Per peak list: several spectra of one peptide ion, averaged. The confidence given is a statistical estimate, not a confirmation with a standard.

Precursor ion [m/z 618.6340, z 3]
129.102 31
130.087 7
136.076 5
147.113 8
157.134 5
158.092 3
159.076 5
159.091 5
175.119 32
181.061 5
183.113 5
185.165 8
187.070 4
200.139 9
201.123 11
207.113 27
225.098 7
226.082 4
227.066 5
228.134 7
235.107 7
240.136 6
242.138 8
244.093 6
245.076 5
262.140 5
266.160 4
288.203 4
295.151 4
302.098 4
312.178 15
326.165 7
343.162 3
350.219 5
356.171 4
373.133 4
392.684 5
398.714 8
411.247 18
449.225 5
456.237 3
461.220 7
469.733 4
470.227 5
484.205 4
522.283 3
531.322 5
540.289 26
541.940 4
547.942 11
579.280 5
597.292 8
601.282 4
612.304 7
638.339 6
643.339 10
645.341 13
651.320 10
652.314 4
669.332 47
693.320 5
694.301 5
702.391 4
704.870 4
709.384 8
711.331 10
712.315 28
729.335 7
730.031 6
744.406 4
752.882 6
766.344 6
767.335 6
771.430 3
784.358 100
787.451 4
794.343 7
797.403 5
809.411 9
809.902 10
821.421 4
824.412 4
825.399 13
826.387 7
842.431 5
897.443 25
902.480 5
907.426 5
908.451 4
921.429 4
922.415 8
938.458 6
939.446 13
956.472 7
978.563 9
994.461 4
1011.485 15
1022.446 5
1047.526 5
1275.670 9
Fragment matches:
158.092 y(1)-NH3+
175.119 y(1)+
226.082 b(2)-H2O+
227.066 b(2)-NH3+
244.093 b(2)+
245.076 int. DE
295.151 y(2)-NH3+
312.178 y(2)+
326.165 y(5)-H2O++
356.171 b(6)-H2O++
373.133 b(3)+
392.684 y(6)++
411.247 y(3)+
449.225 y(7)++
470.227 b(8)-H2O++
484.205 b(4)-NH3+
522.283 y(4)-H2O+
540.289 y(4)+
597.292 b(5)-NH3+
651.320 y(5)-H2O+
652.314 y(5)-H2O+ isotope
669.332 y(5)+
711.331 b(6)-H2O+
712.315 b(6)-NH3+
729.335 b(6)+
766.344 y(6)-H2O+
767.335 y(6)-NH3+
784.358 y(6)+
824.412 b(7)-H2O+
825.399 b(7)-NH3+
842.431 b(7)+
897.443 y(7)+
939.446 b(8)-H2O+
994.461 y(8)-H2O+
Proposed peptides:
- QDEKLDIN(deam)IDEEVHR [0.99]
Molecular formula: C77H124N22O31
Calculated monoisotopic mass: 1852.8803 Da
Protein: Acetyl-coenzyme A carboxylase carboxyl transferase subunit alpha (accA, P0ABD5)
Residues: 28-42
Taxon: Escherichia coli
Order not fixed by the main ion series: Q1-D2, K4-D6

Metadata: The sample was taken from Escherichia coli. The fragmentation method was HCD.